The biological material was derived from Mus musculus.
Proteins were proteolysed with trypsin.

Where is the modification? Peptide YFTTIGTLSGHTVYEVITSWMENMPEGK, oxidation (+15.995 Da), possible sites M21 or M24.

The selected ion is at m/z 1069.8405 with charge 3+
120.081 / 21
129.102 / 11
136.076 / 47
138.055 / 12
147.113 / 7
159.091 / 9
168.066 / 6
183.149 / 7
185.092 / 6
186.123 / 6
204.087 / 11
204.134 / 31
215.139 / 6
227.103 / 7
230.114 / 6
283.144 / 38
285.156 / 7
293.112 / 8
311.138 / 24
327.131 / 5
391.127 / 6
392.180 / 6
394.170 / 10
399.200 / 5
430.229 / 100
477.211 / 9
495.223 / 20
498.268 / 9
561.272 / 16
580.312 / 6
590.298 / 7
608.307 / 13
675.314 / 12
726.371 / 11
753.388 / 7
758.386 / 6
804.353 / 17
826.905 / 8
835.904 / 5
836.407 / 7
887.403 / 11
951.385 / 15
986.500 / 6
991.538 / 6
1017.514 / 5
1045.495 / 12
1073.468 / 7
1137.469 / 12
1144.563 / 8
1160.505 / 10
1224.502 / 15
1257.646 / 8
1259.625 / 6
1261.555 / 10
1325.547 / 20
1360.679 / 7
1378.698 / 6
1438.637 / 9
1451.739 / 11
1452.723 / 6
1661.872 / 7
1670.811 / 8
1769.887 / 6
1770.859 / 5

y5 at 561.272, y6 at 675.314 and y7 at 804.353: consistent with M21, not with M24. The modification is on M21: YFTTIGTLSGHTVYEVITSWM[Oxidation]ENMPEGK.

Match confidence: near certain, 99%
Fragment assignments:
| m/z | ion |
|---|---|
| 120.081 | imm F |
| 129.102 | y1-H2O |
| 136.076 | imm Y |
| 147.113 | y1 |
| 159.091 | imm W |
| 186.123 | y2-H2O |
| 204.134 | y2 |
| 215.139 | TI internal |
| 227.103 | PE internal |
| 283.144 | a2 |
| 293.112 | YE internal |
| 311.138 | b2 |
| 391.127 | M[Oxidation]EN internal |
| 392.180 | VYE internal |
| 394.170 | b3-H2O |
| 430.229 | y4 |
| 495.223 | b4-H2O |
| 561.272 | y5 |
| 608.307 | b5-H2O |
| 675.314 | y6 |
| 804.353 | y7 |
| 826.905 | b15-H2O^2 |
| 835.904 | b15^2 |
| 836.407 | b15^2 M+1 |
| 951.385 | y8 |
| 1073.468 | y9-CH4SO |
| 1137.469 | y9 |
| 1160.505 | y10-CH4SO |
| 1224.502 | y10 |
| 1261.555 | y11-CH4SO |
| 1325.547 | y11 |
| 1360.679 | b13-H2O |
| 1378.698 | b13 |
| 1438.637 | y12 |
| 1670.811 | b15 |
| 1769.887 | b16 |